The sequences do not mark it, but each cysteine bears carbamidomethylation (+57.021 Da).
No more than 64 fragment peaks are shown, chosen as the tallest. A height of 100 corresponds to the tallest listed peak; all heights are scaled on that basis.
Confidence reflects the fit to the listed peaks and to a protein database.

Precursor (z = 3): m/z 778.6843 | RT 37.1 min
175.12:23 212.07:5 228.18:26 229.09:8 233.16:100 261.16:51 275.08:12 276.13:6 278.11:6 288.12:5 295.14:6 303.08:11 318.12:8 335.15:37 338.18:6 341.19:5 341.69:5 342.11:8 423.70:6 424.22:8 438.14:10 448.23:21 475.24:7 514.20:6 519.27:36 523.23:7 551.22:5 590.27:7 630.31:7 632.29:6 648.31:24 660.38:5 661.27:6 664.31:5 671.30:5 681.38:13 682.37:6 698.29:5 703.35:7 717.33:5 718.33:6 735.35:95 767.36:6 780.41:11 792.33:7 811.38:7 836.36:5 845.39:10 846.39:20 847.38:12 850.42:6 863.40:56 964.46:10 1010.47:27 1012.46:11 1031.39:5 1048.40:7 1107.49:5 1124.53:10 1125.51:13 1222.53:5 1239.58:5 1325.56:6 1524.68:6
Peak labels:
y1 +R: 175.12
y2 +C: 335.15
y3 +I: 448.23
y4 +A: 519.27
y5 +E: 648.31
y6 +S: 735.35
y7 +Q: 863.40
y8 +F: 1010.47
y9 +N: 1124.53
b2 +FI: 261.16
b3 +Y: 424.22
b6 +GGC: 698.29
b7 +L: 811.38
y2-17: 318.12
y5-18: 630.31
y6-18: 717.33
y7-18: 845.39
y7-17: 846.39
y9-17: 1107.49
a2: 233.16
int(NN): 229.09
int(GGC): 275.08
int(FQ): 276.13
int(YGG): 278.11
int(SEA): 288.12
int(YGGC): 438.14
Proposed peptide: FIYGGCLGNNNNFQSEAICR
Match probability: 99%
PTMs: only the fixed ones
Calculated mass: 2333.0317 Da
Backbone bonds with an ion: 13 of 19
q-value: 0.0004
Order not shown by the fragments: F1-I2, G4-C6, G8-N11

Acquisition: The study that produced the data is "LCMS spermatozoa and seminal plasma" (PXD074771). The sample under study is from Equus caballus. Conditions of this sample: material: spermatozoa (semen pellet). Digestion enzyme: trypsin. The spectra come from Q Exactive HF, and fragmentation was by HCD.